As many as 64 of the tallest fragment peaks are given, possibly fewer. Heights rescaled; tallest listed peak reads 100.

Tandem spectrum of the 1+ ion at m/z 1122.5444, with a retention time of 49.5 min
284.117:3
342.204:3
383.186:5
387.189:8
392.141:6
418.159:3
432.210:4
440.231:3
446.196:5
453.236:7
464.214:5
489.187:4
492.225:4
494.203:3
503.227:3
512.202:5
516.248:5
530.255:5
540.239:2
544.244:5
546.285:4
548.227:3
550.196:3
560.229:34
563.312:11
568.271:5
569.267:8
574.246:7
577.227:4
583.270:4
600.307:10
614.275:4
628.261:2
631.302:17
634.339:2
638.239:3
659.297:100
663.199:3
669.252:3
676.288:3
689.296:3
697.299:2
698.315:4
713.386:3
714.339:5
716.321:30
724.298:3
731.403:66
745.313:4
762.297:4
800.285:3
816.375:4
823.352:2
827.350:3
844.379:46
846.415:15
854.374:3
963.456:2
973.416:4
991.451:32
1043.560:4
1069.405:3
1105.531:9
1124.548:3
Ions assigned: int(DPA) 284.12; int(DPAV) 383.19; b(3) 392.14; int(PAVGQ) 453.24; b(4) 489.19; y(5)-NH3 546.29; b(5) 560.23; y(5) 563.31; int(PAVGQF) 600.31; a(6) 631.30; y(6) 634.34; b(6) 659.30; b(7)-H2O 698.32; b(7) 716.32; y(7) 731.40; a(8) 816.38; b(8)-NH3 827.35; b(8) 844.38; y(8) 846.42; a(9) 963.46; b(9)-H2O 973.42; b(9) 991.45; prec-NH3 1105.53
Putative peptide: FEDPAVGQFL, 0.99
PTMs: none | Theoretical neutral mass: 1121.5393 Da | Precursor mass error: -2.0 ppm | Share of listed intensity explained: 73% | Backbone bonds with an ion: 8 of 9 | Source protein: 2'-5'-oligoadenylate synthase 3 (OAS3, Q9Y6K5) | Taxon: Homo sapiens | Precursor neutral mass: 1121.537 Da

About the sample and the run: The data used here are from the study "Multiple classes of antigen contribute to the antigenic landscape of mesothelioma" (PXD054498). The origin of the sample is Homo sapiens. The sample: material: pleural effusion cells; clinical group: epithelioid malignant pleural mesothelioma; extract: HLA class I peptides (W6/32 immunoprecipitation). Enzyme: none (no digestion step). MS/MS acquired on Bruker Daltonics timsTOF series.